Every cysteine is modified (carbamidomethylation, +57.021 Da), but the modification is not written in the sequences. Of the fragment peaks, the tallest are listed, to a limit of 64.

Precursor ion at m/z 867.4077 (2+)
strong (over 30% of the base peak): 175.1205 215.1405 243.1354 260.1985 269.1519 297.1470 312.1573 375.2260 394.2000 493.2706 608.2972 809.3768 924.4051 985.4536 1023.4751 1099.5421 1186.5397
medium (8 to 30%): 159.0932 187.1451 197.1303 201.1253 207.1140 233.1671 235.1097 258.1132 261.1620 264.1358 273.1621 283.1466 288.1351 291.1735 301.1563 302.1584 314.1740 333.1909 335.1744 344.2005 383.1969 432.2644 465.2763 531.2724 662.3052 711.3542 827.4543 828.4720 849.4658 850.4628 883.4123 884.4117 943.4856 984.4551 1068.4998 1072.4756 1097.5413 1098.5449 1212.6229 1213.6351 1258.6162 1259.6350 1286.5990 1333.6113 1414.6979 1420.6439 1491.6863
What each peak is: 175.1205 = y1 +R | 531.2724 = y4 +NNQ | 662.3052 = y5 +M | 809.3768 = y6 +F | 924.4051 = y7 +D | 1023.4751 = y8 +V | 1186.5397 = y9 +Y | 1333.6113 = y10 +F | 1420.6439 = y11 +S | 1491.6863 = y12 +A | 243.1354 = b2 +LE | 314.1740 = b3 +A | 383.1969 = b4-H2O | 215.1405 = a2
Peptide: LEASFYVDFMNNQR
Est. probability: 99%
Chemical formula: C77H112N20O24S
Theoretical neutral mass: 1732.7879 Da
Error: +7.5 ppm
Backbone bonds with an ion: 10 of 13
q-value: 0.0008
Peptide ends: one end was not made by the enzyme

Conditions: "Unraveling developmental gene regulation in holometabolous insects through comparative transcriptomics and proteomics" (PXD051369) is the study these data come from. Sample: Bombyx mori. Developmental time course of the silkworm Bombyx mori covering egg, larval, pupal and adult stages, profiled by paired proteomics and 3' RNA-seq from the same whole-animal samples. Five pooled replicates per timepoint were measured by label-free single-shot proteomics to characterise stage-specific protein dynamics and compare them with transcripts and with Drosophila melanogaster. The digestion used trypsin. Run on Orbitrap Exploris 480, fragmented with HCD.